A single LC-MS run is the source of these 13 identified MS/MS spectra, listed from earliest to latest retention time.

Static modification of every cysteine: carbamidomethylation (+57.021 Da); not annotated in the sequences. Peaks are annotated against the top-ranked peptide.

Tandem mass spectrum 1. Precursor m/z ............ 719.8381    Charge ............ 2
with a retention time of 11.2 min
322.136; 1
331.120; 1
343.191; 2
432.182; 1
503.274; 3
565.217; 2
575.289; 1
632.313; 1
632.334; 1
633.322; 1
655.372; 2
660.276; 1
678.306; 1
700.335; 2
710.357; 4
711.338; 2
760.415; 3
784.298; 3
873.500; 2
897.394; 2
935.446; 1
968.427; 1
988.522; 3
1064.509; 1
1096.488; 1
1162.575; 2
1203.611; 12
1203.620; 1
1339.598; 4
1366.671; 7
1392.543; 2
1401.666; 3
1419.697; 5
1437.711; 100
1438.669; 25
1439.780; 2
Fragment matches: 784.298 y6 | 897.394 y7 | 968.427 y8 | 1096.488 y9 | 1339.598 y11 | 343.191 b3 | 655.372 b6 | 565.217 y4-NH3 | 711.338 p-NH3^2 | 1438.669 p
Possible identities: {"VKDQALSDYEDR": 0.90}
Looks chimeric with: AYSQDLKEQVEK (2+), giving 322.136 b3 | 678.306 b6 | 760.415 y6 | 873.500 y7 | 988.522 y8 | 1203.611 y10 | 1366.671 y11

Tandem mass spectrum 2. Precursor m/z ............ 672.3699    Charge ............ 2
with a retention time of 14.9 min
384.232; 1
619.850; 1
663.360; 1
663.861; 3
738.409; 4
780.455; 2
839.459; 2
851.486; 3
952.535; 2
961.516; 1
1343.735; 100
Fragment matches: 384.232 b3 | 780.455 b6 | 851.486 b7 | 663.360 p-H2O^2 | 663.861 p-NH3^2 | 1343.735 p
Possible identities: {"VQRPLWASTGTK": 0.90}

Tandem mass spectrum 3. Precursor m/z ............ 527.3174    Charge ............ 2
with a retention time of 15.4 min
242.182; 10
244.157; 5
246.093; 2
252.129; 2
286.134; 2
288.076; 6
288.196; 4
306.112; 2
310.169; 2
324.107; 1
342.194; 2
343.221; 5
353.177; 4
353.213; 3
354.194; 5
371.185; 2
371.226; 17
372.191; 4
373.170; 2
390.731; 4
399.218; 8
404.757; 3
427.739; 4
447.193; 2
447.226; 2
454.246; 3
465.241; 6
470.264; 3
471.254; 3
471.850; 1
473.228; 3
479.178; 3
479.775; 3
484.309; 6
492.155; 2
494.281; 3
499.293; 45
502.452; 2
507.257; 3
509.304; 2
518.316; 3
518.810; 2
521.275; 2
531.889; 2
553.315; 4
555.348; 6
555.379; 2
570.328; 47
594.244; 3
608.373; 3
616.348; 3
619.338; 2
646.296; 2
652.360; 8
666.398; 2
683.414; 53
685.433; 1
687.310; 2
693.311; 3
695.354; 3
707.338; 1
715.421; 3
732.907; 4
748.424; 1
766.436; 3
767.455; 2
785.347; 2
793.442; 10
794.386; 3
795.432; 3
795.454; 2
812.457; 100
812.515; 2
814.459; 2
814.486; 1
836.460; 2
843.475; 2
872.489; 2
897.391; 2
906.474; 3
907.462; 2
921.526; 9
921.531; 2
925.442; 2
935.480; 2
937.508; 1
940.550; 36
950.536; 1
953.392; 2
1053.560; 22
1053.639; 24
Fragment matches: 288.196 y2 | 499.293 y4 | 570.328 y5 | 683.414 y6 | 812.457 y7 | 940.550 y8 | 242.182 b2 | 371.226 b3 | 484.309 b4 | 555.348 b5 | 766.436 b7 | 553.315 y5-NH3 | 666.398 y6-NH3 | 795.432 y7-NH3 | 353.213 b3-H2O | 354.194 b3-NH3 | 748.424 b7-H2O | 518.316 p-H2O^2 | 518.810 p-NH3^2 | 1053.639 p
Possible identities: {"LKELAPNIR": 0.99}

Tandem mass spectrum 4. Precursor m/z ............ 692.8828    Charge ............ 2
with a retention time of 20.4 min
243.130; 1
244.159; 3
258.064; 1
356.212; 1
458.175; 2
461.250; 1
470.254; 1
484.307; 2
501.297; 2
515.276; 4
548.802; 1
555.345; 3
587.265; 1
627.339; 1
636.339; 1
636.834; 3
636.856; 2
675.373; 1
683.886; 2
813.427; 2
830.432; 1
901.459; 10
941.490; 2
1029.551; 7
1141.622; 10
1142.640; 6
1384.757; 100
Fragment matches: 244.159 y2 | 501.297 y5 | 830.432 y8 | 901.459 y9 | 1029.551 y10 | 515.276 y10^2 | 1142.640 y11 | 636.339 y12^2 | 243.130 b2 | 356.212 b3 | 484.307 b4 | 555.345 b5 | 813.427 b7 | 941.490 b9 | 1141.622 b11 | 627.339 y12-H2O^2 | 683.886 p-H2O^2 | 1384.757 p
Possible identities: {"IELKAEEAGVTPK": 0.99}

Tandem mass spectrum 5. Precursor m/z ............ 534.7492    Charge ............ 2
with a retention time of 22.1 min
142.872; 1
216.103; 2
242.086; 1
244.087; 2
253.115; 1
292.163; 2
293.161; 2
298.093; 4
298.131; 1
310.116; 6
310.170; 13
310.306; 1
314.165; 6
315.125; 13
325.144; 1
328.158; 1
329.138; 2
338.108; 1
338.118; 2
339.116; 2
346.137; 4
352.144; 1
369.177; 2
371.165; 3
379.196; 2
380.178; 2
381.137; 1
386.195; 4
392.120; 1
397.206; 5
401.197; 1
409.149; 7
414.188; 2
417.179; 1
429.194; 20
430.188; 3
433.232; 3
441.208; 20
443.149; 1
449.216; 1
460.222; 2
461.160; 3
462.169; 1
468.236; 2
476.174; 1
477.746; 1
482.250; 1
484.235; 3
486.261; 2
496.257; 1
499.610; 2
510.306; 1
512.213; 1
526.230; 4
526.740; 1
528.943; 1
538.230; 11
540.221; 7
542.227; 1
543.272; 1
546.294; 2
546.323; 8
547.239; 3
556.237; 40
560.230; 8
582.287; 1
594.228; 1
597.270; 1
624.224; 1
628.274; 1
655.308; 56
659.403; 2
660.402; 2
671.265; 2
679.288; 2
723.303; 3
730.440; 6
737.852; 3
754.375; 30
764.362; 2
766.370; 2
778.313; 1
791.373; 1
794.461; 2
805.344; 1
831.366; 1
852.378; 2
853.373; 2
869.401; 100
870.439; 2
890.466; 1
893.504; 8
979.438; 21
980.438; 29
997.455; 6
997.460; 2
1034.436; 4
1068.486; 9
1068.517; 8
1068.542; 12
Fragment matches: 310.170 y2 | 441.208 y3 | 556.237 y4 | 655.308 y5 | 328.158 y5^2 | 754.375 y6 | 869.401 y7 | 997.460 y8 | 315.125 b3 | 292.163 y2-H2O | 538.230 y4-H2O | 369.177 y6-NH3^2 | 852.378 y7-NH3 | 979.438 y8-H2O | 980.438 y8-NH3 | 429.194 int(DVVD)
Possible identities: {"AQDVVDMYK": 0.99}

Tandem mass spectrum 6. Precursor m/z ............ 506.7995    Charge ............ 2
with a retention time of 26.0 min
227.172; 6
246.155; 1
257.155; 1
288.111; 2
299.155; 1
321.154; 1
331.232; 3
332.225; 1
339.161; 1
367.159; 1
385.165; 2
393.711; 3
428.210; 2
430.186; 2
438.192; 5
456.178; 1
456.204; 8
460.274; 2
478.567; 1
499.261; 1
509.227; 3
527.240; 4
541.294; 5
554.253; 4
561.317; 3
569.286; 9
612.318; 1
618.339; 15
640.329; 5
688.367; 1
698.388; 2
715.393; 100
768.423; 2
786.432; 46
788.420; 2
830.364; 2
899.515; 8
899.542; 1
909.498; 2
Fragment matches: 331.232 y3 | 460.274 y4 | 561.317 y5 | 618.339 y6 | 715.393 y7 | 786.432 y8 | 393.711 y8^2 | 899.515 y9 | 227.172 b2 | 768.423 y8-H2O | 456.204 int(PGTEA) | 569.286 int(PGTEAI)
Possible identities: {"LLAPGTEAIK": 0.99}

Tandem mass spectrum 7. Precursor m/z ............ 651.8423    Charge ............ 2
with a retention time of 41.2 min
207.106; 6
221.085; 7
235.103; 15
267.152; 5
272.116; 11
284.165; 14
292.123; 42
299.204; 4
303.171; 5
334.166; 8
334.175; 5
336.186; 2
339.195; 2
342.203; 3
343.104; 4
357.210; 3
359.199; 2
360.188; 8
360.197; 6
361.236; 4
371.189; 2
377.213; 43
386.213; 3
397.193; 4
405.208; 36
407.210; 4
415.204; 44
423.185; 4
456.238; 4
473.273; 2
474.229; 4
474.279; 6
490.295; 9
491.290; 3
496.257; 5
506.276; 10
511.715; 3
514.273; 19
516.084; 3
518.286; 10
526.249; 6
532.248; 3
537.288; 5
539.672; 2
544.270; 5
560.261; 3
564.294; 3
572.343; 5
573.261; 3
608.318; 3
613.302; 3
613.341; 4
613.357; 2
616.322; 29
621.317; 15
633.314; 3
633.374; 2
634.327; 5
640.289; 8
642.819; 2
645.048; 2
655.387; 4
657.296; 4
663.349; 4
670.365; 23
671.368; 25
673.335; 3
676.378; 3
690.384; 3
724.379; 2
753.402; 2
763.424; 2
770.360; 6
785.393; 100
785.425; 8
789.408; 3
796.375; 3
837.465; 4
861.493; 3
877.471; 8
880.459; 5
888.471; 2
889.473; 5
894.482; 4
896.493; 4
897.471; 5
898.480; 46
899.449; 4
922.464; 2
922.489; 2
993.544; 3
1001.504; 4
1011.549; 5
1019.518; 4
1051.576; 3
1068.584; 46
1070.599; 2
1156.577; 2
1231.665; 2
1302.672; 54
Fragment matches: 284.165 y2 | 415.204 y3 | 514.273 y4 | 613.357 y5 | 670.365 y6 | 785.393 y7 | 898.480 y8 | 1011.549 y9 | 506.276 y9^2 | 1068.584 y10 | 1231.665 y11 | 616.322 y11^2 | 235.103 b2 | 292.123 b3 | 405.208 b4 | 518.286 b5 | 633.314 b6 | 789.408 b8 | 888.471 b9 | 1019.518 b10 | 1156.577 b11 | 880.459 y8-H2O | 993.544 y9-H2O | 1051.576 y10-NH3 | 1001.504 b10-H2O | 377.213 a4 | 490.295 a5 | 1302.672 p | 334.175 int(YGL) | 371.189 int(DGVV)
Possible identities: {"AYGLIDGVVMHK": 0.99}

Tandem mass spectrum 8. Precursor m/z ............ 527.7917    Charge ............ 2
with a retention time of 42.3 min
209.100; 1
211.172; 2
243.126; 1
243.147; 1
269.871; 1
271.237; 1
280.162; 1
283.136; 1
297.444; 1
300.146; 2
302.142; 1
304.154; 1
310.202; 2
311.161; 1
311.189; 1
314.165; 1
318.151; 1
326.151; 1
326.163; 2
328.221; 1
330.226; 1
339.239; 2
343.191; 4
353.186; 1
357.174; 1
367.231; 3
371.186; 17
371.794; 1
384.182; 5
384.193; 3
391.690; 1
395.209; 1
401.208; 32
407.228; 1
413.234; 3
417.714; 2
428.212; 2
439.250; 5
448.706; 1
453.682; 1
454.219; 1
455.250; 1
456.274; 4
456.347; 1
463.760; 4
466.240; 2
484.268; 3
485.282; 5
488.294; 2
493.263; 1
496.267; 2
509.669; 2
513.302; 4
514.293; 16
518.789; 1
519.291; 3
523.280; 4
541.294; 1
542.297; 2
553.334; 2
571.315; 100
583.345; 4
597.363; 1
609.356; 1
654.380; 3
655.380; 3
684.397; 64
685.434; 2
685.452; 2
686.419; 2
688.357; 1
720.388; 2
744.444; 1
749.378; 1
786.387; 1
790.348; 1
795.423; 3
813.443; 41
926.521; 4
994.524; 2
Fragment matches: 304.154 y2 | 401.208 y3 | 514.293 y4 | 571.315 y5 | 684.397 y6 | 813.443 y7 | 407.228 y7^2 | 926.521 y8 | 463.760 y8^2 | 371.186 b4 | 484.268 b5 | 541.294 b6 | 654.380 b7 | 384.193 y3-NH3 | 795.423 y7-H2O | 455.250 y8-NH3^2 | 353.186 b4-H2O | 523.280 b6-H2O | 343.191 a4 | 456.274 a5 | 513.302 a6 | 518.789 p-H2O^2 | 519.291 p-NH3^2 | 413.234 int(GLEL)
Possible identities: {"AGLELGIPER": 0.99}

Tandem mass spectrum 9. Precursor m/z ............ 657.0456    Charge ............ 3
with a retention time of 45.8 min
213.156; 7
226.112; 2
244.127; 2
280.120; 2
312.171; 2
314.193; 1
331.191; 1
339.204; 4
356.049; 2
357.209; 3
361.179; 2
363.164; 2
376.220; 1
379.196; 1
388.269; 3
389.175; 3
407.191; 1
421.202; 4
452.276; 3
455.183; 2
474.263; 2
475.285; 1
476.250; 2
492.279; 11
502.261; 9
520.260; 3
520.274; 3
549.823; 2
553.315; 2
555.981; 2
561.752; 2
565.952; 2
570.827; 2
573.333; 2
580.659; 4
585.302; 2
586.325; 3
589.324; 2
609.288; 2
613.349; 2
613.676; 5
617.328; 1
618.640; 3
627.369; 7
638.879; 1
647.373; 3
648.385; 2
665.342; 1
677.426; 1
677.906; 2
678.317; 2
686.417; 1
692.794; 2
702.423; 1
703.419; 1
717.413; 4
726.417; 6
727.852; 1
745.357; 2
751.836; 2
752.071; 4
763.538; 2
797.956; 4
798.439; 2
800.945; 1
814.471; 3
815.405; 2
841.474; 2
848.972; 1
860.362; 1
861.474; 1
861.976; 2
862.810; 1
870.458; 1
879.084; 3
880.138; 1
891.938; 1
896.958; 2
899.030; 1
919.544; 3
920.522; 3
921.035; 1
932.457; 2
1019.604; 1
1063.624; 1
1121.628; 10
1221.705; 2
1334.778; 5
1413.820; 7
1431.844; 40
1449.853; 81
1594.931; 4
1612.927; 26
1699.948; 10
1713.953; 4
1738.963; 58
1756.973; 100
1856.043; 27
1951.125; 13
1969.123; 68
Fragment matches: 717.413 y6 | 570.827 y10^2 | 627.369 y11^2 | 1449.853 y13 | 1612.927 y14 | 1699.948 y15 | 1756.973 y16 | 586.325 y16^3 | 1856.043 y17 | 213.156 b2 | 357.209 b4 | 520.274 b5 | 617.328 b6 | 314.193 y2-NH3 | 1334.778 y12-H2O | 1431.844 y13-H2O | 1594.931 y14-H2O | 797.956 y14-H2O^2 | 798.439 y14-NH3^2 | 841.474 y15-H2O^2 | 1738.963 y16-H2O | 339.204 b4-H2O | 502.261 b5-H2O | 492.279 a5 | 1969.123 p | 244.127 int(VGS) | 407.191 int(VGSY)
Possible identities: {"LVGSYPVIGIRPTIDGRR": 0.99}

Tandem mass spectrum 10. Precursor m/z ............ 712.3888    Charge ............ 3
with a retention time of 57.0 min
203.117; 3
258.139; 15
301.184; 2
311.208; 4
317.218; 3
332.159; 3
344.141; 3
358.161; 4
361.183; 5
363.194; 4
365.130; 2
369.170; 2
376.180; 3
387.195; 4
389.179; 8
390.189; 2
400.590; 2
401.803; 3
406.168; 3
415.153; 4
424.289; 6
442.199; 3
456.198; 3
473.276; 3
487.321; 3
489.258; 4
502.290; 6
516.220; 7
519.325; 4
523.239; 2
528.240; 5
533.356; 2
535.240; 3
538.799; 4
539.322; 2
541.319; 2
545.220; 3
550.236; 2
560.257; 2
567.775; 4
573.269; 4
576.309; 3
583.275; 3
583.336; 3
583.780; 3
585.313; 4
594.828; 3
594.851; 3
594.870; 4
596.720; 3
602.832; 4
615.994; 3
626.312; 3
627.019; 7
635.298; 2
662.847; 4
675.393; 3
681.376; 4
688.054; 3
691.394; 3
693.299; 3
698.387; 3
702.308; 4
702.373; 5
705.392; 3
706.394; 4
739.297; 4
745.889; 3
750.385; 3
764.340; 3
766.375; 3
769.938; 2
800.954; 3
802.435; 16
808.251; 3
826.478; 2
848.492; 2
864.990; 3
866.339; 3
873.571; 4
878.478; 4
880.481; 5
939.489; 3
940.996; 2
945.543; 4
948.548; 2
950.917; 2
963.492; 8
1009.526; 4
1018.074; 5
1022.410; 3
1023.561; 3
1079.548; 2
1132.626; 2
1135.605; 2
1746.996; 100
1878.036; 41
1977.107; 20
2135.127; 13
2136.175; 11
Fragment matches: 519.325 y4 | 705.392 y6 | 802.435 y7 | 662.847 y13^2 | 1746.996 y17 | 1878.036 y18 | 1977.107 y19 | 258.139 b3 | 389.179 b4 | 698.387 b7 | 948.548 b9 | 585.313 y12-H2O^2 | 864.990 y17-H2O^2 | 706.394 p-H2O^3
Possible identities: {"TGVMPLVLHGGTGIPADMIKK": 0.90}

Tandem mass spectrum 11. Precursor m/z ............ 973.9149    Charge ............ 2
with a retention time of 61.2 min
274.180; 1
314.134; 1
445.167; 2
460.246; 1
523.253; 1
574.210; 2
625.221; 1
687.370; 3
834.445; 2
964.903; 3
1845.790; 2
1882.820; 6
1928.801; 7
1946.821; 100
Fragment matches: 274.180 y2 | 460.246 y4 | 687.370 y6 | 834.445 y7 | 1845.790 y15 | 314.134 b3 | 445.167 b4 | 574.210 b5 | 964.903 p-H2O^2
Possible identities: {"TPDMENYM[+15.9949]DFLNGEVR": 0.90}

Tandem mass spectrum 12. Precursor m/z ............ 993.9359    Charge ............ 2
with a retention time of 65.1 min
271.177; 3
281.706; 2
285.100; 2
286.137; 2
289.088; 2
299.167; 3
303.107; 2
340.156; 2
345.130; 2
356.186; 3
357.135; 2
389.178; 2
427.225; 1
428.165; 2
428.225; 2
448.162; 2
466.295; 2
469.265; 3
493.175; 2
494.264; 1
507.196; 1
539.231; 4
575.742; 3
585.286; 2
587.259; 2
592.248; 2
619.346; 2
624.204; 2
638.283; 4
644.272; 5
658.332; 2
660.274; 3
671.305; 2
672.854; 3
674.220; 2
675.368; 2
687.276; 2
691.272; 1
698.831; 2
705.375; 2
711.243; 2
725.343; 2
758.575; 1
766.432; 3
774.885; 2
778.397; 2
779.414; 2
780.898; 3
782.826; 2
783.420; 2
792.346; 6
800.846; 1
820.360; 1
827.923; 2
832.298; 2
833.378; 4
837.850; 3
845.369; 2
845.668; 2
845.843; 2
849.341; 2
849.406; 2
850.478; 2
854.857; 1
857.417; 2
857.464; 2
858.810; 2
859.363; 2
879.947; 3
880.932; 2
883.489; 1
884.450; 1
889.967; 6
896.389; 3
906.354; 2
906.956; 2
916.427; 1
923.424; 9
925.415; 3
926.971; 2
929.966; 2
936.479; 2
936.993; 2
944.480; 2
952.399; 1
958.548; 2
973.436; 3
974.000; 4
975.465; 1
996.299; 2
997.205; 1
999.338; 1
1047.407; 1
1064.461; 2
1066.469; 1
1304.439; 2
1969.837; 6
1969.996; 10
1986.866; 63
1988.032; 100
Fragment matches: 539.231 y4 | 923.424 y8 | 299.167 b4 | 427.225 b5 | 587.259 b6 | 644.272 b7 | 1064.461 b10 | 271.177 a4 | 1986.866 p
Possible identities: {"AGAVQCGFCIPGMVMCTK": 0.90}

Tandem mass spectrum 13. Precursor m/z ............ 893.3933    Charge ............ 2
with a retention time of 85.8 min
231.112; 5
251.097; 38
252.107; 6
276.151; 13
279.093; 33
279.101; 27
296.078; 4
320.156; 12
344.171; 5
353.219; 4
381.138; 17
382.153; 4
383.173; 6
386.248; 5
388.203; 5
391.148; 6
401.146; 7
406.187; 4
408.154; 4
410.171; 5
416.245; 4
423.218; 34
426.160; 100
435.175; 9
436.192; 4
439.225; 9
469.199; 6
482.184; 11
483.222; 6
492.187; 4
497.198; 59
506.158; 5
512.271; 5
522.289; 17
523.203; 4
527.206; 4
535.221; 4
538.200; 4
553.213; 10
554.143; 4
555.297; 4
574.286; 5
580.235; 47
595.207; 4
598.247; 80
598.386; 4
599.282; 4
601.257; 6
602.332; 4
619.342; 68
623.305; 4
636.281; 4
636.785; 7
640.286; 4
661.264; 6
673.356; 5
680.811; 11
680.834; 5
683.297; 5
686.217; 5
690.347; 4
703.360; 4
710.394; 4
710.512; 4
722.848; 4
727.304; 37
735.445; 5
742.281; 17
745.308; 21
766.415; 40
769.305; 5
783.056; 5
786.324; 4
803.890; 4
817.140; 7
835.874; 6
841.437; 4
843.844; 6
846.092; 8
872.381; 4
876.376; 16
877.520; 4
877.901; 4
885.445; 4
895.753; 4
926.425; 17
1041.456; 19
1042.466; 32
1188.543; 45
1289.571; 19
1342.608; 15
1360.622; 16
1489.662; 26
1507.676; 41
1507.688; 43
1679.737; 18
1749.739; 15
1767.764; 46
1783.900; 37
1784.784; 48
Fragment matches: 276.151 y2 | 423.218 y3 | 522.289 y4 | 619.342 y5 | 766.415 y6 | 926.425 y7 | 1041.456 y8 | 1188.543 y9 | 1289.571 y10 | 1360.622 y11 | 680.811 y11^2 | 1507.688 y12 | 835.874 y13^2 | 279.101 b2 | 426.160 b3 | 497.198 b4 | 598.247 b5 | 745.308 b6 | 406.187 y3-NH3 | 636.281 y10-H2O^2 | 636.785 y10-NH3^2 | 1342.608 y11-H2O | 1489.662 y12-H2O | 408.154 b3-H2O | 580.235 b5-H2O | 727.304 b6-H2O | 251.097 a2 | 320.156 int(FAT) | 483.222 int(YFAT)
Possible identities: {"DYFATFDCFPVFEK": 0.99}

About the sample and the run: Proteins were cut into peptides with trypsin.